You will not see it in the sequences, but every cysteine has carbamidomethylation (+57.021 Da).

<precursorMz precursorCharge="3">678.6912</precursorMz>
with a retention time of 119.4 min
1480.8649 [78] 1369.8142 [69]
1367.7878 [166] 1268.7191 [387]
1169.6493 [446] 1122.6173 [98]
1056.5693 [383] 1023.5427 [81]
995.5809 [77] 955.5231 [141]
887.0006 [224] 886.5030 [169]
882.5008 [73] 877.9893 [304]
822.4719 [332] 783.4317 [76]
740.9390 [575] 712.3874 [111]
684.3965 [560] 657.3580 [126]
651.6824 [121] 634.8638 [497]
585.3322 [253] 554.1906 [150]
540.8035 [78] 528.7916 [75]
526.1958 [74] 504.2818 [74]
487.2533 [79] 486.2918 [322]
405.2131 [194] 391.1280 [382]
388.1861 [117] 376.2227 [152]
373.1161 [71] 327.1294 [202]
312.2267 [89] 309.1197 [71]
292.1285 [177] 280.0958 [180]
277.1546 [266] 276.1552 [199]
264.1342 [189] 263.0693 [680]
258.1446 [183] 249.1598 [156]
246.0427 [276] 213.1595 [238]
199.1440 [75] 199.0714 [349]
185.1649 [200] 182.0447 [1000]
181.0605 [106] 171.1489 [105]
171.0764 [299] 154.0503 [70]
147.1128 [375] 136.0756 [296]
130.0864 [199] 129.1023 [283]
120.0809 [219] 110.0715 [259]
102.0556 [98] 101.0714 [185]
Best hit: DM[+15.9949]QYLVVLTSRPEPLEK
Chance of being right: 99%
Modifications: oxidation on M2 | Theoretical neutral mass: 2033.0503 Da | Matched intensity: 76% | Backbone bonds with an ion: 12 of 16 | Order not shown by the fragments: D1-M2, S10-R11, P12-E13, P14-L15
Peaks accounted for: 263.0693 = b2; 740.9390 = y13++; 684.3965 = y12++; 634.8638 = y11++; 1169.6493 = y10; 1268.7191 = y11; 1056.5693 = y9; 391.1280 = b3; 147.1128 = y1; 199.0714 = b2-CH4SO; 822.4719 = y14++; 486.2918 = y4; 877.9893 = y15-NH3++; 136.0756 = immonium Y; 129.1023 = y1-H2O; 277.1546 = int. YL; 585.3322 = y10++; 213.1595 = int. LV; 887.0006 = y15++ isotope; 327.1294 = b3-CH4SO; 185.1649 = int. LV-CO; 130.0864 = y1-NH3; 276.1552 = y2; 405.2131 = int. QYL; 264.1342 = int. QY-CO; 101.0714 = immonium Q; 258.1446 = y2-H2O; 292.1285 = int. QY; 886.5030 = y15++; 1367.7878 = y12; 249.1598 = int. YL-CO; 376.2227 = int. YLV; 554.1906 = b4; 955.5231 = y8; 657.3580 = precursor-CH4SO+++; 712.3874 = y6; 171.1489 = int. VV-CO; 102.0556 = immonium E; 312.2267 = int. LVV; 1480.8649 = y13; 199.1440 = int. VV; 528.7916 = y9++; 504.2818 = int. QYLV; 526.1958 = a4; 373.1161 = b3-H2O

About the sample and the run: The sample derives from Aedes aegypti aegypti. The sample: material: eggshell from mature ovarian follicles; extract: 6 M guanidine hydrochloride extraction, gel band; time: 4 days after blood meal. Proteins were digested with trypsin. Instrument used: Q Exactive Plus.